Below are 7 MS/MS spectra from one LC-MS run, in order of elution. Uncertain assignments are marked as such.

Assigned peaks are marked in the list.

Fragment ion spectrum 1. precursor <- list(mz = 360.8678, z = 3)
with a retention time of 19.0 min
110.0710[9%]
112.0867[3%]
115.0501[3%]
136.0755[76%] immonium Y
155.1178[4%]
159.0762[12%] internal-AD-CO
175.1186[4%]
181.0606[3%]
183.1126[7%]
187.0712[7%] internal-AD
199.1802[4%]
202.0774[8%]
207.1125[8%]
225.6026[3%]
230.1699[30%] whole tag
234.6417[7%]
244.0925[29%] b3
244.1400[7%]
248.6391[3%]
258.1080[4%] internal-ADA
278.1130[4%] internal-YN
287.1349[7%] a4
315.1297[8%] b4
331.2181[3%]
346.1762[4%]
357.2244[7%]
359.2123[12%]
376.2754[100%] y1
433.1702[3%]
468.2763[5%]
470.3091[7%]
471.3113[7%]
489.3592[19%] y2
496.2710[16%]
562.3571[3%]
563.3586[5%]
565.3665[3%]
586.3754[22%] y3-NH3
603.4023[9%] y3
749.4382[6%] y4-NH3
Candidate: GADAYNLK(tmt)
Match probability: 0.99

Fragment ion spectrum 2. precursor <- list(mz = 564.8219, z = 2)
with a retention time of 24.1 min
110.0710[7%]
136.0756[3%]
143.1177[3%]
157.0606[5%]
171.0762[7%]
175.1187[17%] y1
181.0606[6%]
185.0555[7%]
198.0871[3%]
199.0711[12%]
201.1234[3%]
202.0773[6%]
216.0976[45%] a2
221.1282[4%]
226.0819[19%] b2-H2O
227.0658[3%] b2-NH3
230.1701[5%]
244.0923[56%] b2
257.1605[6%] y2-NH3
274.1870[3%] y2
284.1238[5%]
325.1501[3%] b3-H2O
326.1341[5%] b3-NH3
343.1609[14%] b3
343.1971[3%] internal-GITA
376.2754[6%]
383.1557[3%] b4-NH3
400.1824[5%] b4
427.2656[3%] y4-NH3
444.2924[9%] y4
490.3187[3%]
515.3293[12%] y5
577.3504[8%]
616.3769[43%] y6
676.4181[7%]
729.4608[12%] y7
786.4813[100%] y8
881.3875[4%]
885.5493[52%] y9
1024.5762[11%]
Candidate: NEVGITAGLVR
Match probability: 0.99

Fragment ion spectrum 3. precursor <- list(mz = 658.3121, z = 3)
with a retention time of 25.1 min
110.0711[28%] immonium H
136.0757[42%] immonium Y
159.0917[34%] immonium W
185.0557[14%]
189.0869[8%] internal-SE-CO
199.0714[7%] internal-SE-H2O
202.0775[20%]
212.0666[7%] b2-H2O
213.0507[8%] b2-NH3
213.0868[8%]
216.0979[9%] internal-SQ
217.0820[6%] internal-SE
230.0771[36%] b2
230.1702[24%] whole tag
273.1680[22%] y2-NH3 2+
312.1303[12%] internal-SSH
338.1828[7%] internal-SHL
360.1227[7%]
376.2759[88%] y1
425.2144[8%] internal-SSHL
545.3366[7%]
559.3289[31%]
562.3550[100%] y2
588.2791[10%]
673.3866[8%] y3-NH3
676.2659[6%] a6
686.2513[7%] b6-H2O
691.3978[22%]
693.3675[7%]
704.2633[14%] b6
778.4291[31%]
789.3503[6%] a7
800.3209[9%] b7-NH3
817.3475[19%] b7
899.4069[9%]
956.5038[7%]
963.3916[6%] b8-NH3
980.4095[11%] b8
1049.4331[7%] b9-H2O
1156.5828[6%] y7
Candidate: DNYSSHLYSESQWK(tmt)
Match probability: 0.90

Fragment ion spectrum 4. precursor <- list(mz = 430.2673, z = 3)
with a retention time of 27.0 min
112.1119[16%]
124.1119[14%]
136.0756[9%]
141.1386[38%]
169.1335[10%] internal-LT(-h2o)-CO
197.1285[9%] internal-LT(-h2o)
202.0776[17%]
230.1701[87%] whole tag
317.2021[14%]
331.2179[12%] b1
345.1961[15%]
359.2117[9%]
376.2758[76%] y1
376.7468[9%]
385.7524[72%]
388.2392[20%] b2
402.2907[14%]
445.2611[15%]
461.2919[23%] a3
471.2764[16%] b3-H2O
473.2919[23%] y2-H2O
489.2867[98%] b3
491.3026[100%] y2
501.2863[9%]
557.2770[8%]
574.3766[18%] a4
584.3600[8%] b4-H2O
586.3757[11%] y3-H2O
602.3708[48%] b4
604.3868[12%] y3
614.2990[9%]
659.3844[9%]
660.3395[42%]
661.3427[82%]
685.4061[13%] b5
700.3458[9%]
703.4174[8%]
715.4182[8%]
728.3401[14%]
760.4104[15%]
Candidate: (tmt)-TGTLT(-h2o)LDK(tmt)
Match probability: 0.80
Also possible: (tmt)-TGTLTLD(-h2o)K(tmt) [0.05]
The site of the modification is ambiguous.

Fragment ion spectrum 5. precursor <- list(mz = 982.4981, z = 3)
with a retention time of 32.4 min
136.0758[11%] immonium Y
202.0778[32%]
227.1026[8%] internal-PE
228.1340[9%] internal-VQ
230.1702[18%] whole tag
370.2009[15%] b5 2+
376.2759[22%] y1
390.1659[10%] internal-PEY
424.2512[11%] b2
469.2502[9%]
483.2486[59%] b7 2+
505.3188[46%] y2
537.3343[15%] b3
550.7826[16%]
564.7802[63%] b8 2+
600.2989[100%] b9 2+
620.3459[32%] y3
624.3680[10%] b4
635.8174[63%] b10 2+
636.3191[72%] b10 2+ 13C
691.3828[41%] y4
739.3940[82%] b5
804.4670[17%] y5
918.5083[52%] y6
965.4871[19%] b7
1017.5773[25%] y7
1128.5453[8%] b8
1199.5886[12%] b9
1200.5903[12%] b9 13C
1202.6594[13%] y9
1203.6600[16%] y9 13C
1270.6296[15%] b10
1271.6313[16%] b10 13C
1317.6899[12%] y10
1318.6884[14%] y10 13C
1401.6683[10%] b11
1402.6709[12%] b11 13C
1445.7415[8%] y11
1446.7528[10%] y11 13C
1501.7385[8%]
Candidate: (tmt)-GHISDPEYAAMVQN(deam)GQVNLADEK(tmt)
Match probability: 0.98

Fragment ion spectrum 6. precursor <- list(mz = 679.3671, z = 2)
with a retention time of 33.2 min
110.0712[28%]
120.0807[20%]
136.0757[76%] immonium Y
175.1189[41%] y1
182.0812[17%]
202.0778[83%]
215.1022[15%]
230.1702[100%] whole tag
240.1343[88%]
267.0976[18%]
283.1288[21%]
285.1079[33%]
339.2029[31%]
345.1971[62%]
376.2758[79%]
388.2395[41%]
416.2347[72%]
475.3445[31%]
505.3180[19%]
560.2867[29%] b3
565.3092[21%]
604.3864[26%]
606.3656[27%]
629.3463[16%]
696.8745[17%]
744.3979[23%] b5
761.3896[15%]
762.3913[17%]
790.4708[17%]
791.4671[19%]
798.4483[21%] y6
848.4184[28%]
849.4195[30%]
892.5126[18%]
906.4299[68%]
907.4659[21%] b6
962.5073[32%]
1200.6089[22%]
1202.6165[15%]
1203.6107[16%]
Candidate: (tmt)-TNDIAYYLR
Match probability: 0.55

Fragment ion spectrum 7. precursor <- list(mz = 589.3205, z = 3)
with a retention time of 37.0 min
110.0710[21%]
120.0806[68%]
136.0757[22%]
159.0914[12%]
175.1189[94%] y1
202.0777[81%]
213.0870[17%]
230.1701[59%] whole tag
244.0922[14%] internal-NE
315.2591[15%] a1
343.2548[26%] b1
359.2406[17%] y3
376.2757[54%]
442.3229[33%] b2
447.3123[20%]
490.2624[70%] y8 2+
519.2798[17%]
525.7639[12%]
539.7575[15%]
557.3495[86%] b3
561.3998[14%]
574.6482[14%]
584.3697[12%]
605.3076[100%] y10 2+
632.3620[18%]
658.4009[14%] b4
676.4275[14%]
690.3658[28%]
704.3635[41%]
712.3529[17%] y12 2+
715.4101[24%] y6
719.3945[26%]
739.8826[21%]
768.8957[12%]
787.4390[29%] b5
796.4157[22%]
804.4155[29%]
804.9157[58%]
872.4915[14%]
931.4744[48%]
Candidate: (tmt)-IVDTELELNEAIR, carrying a sodium ion in place of a proton (+21.982 Da) at an undetermined site
Match probability: 0.90

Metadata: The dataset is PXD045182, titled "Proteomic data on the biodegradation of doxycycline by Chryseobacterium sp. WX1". This sample is of Chryseobacterium sp. P567 origin. The sample: strain: WX1; material: cells; time: 24 h; medium: doxycycline degradation medium. The protease here was trypsin. Fragmentation by HCD; spectra measured on Orbitrap Exploris 480.